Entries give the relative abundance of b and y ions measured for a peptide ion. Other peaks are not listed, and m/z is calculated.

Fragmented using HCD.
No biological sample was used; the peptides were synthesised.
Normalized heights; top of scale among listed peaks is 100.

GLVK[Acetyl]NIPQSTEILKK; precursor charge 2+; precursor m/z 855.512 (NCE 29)
<147.11, 5> [y1] / <171.11, 6> [b2] /
<270.18, 13> [b3] / <275.21, 5> [y2] /
<388.29, 4> [y3] / <440.29, 7> [b4] /
<501.38, 4> [y4] / <554.33, 8> [b5] /
<630.42, 1> [y5] / <667.41, 14> [b6] /
<720.92, 8> [y12++] / <770.46, 5> [y13++] /
<818.50, 4> [y7] / <946.56, 1> [y8] /
<1043.61, 100> [y9] / <1156.69, 13> [y10] /
<1270.74, 19> [y11] / <1440.84, 7> [y12]

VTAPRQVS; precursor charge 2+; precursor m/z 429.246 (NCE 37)
<106.05, 7> [y1] / <201.12, 20> [b2] /
<205.12, 2> [y2] / <293.67, 5> [y5++] /
<333.18, 1> [y3] / <489.28, 8> [y4] /
<525.31, 7> [b5] / <586.33, 94> [y5] /
<653.37, 12> [b6] / <657.37, 100> [y6] /
<758.42, 82> [y7]

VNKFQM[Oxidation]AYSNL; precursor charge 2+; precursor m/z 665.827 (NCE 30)
<132.10, 23> [y1] / <214.12, 51> [b2] /
<246.14, 100> [y2] / <333.18, 50> [y3] /
<342.21, 35> [b3] / <382.69, 12> [b6++] /
<418.21, 32> [b7++] / <489.28, 33> [b4] /
<496.24, 20> [y4] / <499.74, 24> [b8++] /
<543.26, 15> [b9++] / <567.28, 8> [y5] /
<617.34, 48> [b5] / <714.31, 14> [y6] /
<764.38, 38> [b6] / <835.41, 71> [b7] /
<998.48, 64> [b8] / <1085.51, 93> [b9] /
<1117.53, 19> [y9] / <1199.55, 32> [b10] /
<1231.58, 11> [y10]

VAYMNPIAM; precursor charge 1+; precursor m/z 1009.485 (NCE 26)
<221.10, 3> [y2] / <334.18, 17> [y3] /
<431.23, 100> [y4] / <465.22, 6> [b4] /
<545.28, 27> [y5] / <579.26, 40> [b5] /
<676.31, 22> [b6] / <789.40, 27> [b7] /
<839.38, 6> [y7] / <860.43, 46> [b8]

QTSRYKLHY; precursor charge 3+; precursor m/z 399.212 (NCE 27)
<182.08, 100> [y1] / <319.14, 50> [y2] /
<432.22, 26> [y3] / <440.25, 16> [y6++] /
<483.76, 42> [y7++] / <507.78, 55> [b8++] /
<534.29, 45> [y8++] / <560.32, 11> [y4] /
<636.31, 13> [b5] / <723.38, 8> [y5]

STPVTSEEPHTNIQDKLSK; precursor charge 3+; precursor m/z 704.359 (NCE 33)
<147.11, 15> [y1] / <189.09, 15> [b2] /
<234.14, 13> [y2] / <347.23, 8> [y3] /
<385.21, 5> [b4] / <475.32, 15> [y4] /
<523.80, 5> [y9++] / <590.35, 5> [y5] /
<592.33, 8> [y10++] / <640.85, 41> [y11++] /
<705.37, 5> [y12++] / <718.41, 5> [y6] /
<769.89, 8> [y13++] / <813.41, 18> [y14++] /
<831.49, 5> [y7] / <863.93, 100> [y15++] /
<913.47, 28> [y16++] / <945.54, 8> [y8] /
<961.99, 15> [y17++] / <1046.58, 13> [y9] /
<1183.64, 5> [y10] / <1280.70, 18> [y11]

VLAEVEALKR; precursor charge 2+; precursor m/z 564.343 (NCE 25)
<175.12, 11> [y1] / <213.16, 63> [b2] /
<284.20, 18> [b3] / <303.21, 6> [y2] /
<358.23, 4> [y6++] / <413.24, 19> [b4] /
<416.30, 5> [y3] / <422.75, 9> [y7++] /
<458.27, 100> [y8++] / <487.34, 14> [y4] /
<512.31, 7> [b5] / <514.81, 57> [y9++] /
<616.38, 33> [y5] / <641.35, 3> [b6] /
<712.39, 3> [b7] / <715.45, 30> [y6] /
<825.47, 2> [b8] / <844.49, 24> [y7] /
<915.53, 81> [y8] / <1028.61, 4> [y9]

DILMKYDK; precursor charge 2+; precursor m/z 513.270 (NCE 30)
<147.11, 16> [y1] / <229.12, 60> [b2] /
<262.14, 9> [y2] / <342.20, 19> [b3] /
<342.67, 2> [y5++] / <399.21, 41> [y6++] /
<425.20, 31> [y3] / <455.76, 13> [y7++] /
<473.24, 2> [b4] / <553.30, 31> [y4] /
<684.34, 63> [y5] / <797.42, 100> [y6] /
<879.43, 5> [b7]

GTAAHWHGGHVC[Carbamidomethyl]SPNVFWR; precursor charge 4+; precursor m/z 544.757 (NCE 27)
<159.08, 14> [b2] / <175.12, 8> [y1] /
<254.64, 8> [y3++] / <301.15, 2> [b4] /
<304.17, 4> [y4++] / <361.20, 42> [y2] /
<381.18, 3> [b7++] / <409.72, 24> [y6++] /
<424.52, 7> [b12+++] / <438.21, 5> [b5] /
<453.24, 2> [y7++] / <453.53, 13> [b13+++] /
<485.88, 2> [b14+++] / <506.73, 14> [b10++] /
<508.27, 100> [y3] / <518.25, 4> [y13+++] /
<523.90, 14> [b15+++] / <533.25, 3> [y8++] /
<556.26, 11> [b11++] / <556.92, 2> [b16+++] /
<580.27, 1> [y14+++] / <607.34, 38> [y4] /
<624.29, 3> [b6] / <625.96, 8> [y15+++] /
<636.28, 14> [b12++] / <649.64, 10> [y16+++] /
<667.97, 35> [b18+++] / <673.32, 41> [y17+++] /
<679.79, 37> [b13++] / <708.34, 4> [y12++] /
<721.38, 20> [y5] / <728.32, 1> [b14++] /
<761.35, 3> [b7] / <776.86, 14> [y13++] /
<785.34, 72> [b15++] / <818.43, 27> [y6] /
<834.88, 10> [b16++] / <869.90, 6> [y14++] /
<905.46, 10> [y7] / <1012.45, 2> [b10] /
<1065.49, 6> [y8] / <1111.52, 2> [b11]

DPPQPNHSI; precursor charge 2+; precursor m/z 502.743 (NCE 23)
<213.09, 46> [b2] / <219.13, 4> [y2] /
<310.14, 7> [b3] / <356.19, 3> [y3] /
<393.68, 2> [b7++] / <396.70, 61> [y7++] /
<437.20, 8> [b8++] / <438.20, 31> [b4] /
<445.23, 35> [y8++] / <567.29, 63> [y5] /
<649.29, 1> [b6] / <695.35, 6> [y6] /
<786.35, 2> [b7] / <792.40, 100> [y7]

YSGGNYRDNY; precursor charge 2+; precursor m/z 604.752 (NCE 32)
<182.08, 14> [y1] / <251.10, 18> [b2] /
<296.12, 2> [y2] / <457.19, 1> [b8++] /
<567.25, 8> [y4] / <730.32, 10> [y5] /
<798.35, 3> [b7] / <844.36, 7> [y6] /
<901.38, 17> [y7] / <913.38, 8> [b8] /
<958.40, 100> [y8] / <1027.42, 14> [b9] /
<1045.43, 85> [y9]

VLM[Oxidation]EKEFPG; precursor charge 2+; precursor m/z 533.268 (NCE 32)
<173.09, 2> [y2] / <213.16, 51> [b2] /
<320.16, 100> [y3] / <360.20, 14> [b3] /
<427.19, 26> [y7++] / <449.20, 10> [y4] /
<483.73, 42> [y8++] / <489.24, 5> [b4] /
<577.30, 26> [y5] / <617.33, 4> [b5] /
<706.34, 51> [y6] / <746.38, 22> [b6] /
<853.38, 88> [y7] / <966.46, 10> [y8]

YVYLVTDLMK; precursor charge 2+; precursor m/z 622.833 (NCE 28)
<147.11, 3> [y1] / <263.14, 46> [b2] /
<278.15, 3> [y2] / <391.24, 4> [y3] /
<426.20, 17> [b3] / <491.77, 5> [y8++] /
<506.26, 4> [y4] / <539.29, 5> [b4] /
<607.31, 20> [y5] / <706.38, 41> [y6] /
<819.46, 28> [y7] / <982.53, 100> [y8] /
<1081.60, 5> [y9]

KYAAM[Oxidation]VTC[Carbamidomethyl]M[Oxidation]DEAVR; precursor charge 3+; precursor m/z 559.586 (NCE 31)
<175.12, 32> [y1] / <274.19, 14> [y2] /
<291.14, 36> [b5++] / <340.68, 4> [b6++] /
<345.22, 46> [y3] / <363.20, 7> [b3] /
<368.67, 4> [y6++] / <391.20, 38> [b7++] /
<434.24, 36> [b4] / <448.68, 37> [y7++] /
<471.21, 4> [b8++] / <474.27, 53> [y4] /
<499.21, 19> [y8++] / <544.73, 1> [b9++] /
<548.74, 3> [y9++] / <581.28, 61> [b5] /
<589.29, 100> [y5] / <602.25, 3> [b10++] /
<657.78, 2> [y11++] / <680.34, 43> [b6] /
<702.29, 3> [b12++] / <736.33, 56> [y6] /
<781.39, 18> [b7] / <896.36, 55> [y7] /
<941.42, 9> [b8] / <997.41, 21> [y8] /
<1096.48, 4> [y9]